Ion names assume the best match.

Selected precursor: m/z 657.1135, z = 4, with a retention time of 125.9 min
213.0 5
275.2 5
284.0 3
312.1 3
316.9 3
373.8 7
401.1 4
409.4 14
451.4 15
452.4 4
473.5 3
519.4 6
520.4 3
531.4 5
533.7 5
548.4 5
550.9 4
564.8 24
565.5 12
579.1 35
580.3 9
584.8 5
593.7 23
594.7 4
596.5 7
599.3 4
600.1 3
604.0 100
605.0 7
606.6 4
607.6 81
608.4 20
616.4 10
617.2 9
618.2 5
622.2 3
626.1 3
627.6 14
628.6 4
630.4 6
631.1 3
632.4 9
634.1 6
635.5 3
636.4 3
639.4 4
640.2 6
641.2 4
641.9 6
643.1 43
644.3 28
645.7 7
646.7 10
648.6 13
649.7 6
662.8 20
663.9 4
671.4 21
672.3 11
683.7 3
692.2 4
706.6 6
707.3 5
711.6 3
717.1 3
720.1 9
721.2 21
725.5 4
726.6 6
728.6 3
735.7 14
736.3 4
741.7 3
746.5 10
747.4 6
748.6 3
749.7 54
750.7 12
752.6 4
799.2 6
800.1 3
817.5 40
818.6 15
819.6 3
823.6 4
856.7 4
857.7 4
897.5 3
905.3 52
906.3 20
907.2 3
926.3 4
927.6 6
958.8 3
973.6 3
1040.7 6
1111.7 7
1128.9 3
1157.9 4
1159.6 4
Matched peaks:
y1 451.4
y6 2+ 579.1
y7 2+ 607.6
y8 2+ 671.4
y9 2+ 721.2
y10 2+ 749.7
y13 2+ 905.3
y13 3+ 604.0
y14 3+ 627.6
b2 519.4
b3 632.4
b4 746.5
b5 817.5
b5 2+ 409.4
b9 2+ 593.7
b10 2+ 643.1
b12 2+ 735.7
y1 M+1 452.4
b4 M+1 747.4
b5 M+1 818.6
Interpretation: (tmtpro)-VDINAPDVGVQGPDWH(cam)LK(tmtpro)
Assignment confidence: 65%
Competing matches: (tmtpro)-VDINAPDVGVQGPD(cam)WHLK(tmtpro) [5%]
Same sequence; the site is what is uncertain.

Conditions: The sample originates from Homo sapiens. Cleavage enzyme: trypsin. Setup: Orbitrap Fusion, CID. Expect fragment mass errors of up to 0.5 m/z.